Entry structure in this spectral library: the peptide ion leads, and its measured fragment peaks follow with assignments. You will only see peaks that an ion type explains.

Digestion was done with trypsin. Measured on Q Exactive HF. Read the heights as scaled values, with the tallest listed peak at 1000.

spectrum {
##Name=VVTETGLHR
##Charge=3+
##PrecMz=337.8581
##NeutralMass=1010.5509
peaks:
158.093 -> I=153 y1-17
171.149 -> I=457 a2
175.119 -> I=1000 y1
292.169 -> I=73 y5^2+
295.150 -> I=116 y2-17
312.179 -> I=249 y2
425.261 -> I=172 y3
482.283 -> I=323 y4
583.331 -> I=509 y5
712.375 -> I=141 y6
}
Match confidence: 99%

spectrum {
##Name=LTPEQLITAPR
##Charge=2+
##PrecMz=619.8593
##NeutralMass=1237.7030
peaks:
173.092 -> I=358 int(TA)
187.145 -> I=551 a2
199.108 -> I=716 int(TP)
215.138 -> I=211 b2
227.103 -> I=666 int(PE)
255.145 -> I=207 y2-17
272.171 -> I=234 y2
343.206 -> I=166 y3
355.161 -> I=591 int(PEQ)
444.257 -> I=1000 y4
468.244 -> I=253 int(PEQL)
557.339 -> I=916 y5
670.424 -> I=756 y6
798.490 -> I=845 y7
927.517 -> I=510 y8
1024.578 -> I=812 y9
}
Match confidence: 99%

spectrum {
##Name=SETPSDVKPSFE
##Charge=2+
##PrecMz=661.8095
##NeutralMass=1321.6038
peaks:
120.081 -> I=248 immonium F
130.050 -> I=61 y1-18
148.061 -> I=141 y1
157.098 -> I=99 int(PS-28)
167.082 -> I=82 int(PS-18)
171.114 -> I=120 int(TP-28)
181.097 -> I=53 int(TP-18)
185.092 -> I=223 int(PS)
189.087 -> I=720 a2
199.072 -> I=63 b2-18
199.108 -> I=67 int(TP)
213.088 -> I=97 int(ET-18)
217.082 -> I=1000 b2
228.171 -> I=50 int(VK)
231.097 -> I=57 int(ET)
295.129 -> I=206 y2
300.119 -> I=461 b3-18
314.150 -> I=68 int(PSF-18)
318.131 -> I=108 b3
332.162 -> I=88 int(PSF)
399.187 -> I=339 int(PSDV)
479.212 -> I=472 y4
503.250 -> I=54 y9^2+
527.286 -> I=161 int(PSDVK)
607.310 -> I=225 y5
706.376 -> I=156 y6
821.403 -> I=44 y7
908.433 -> I=218 y8
1005.483 -> I=146 y9
}
Match confidence: 99%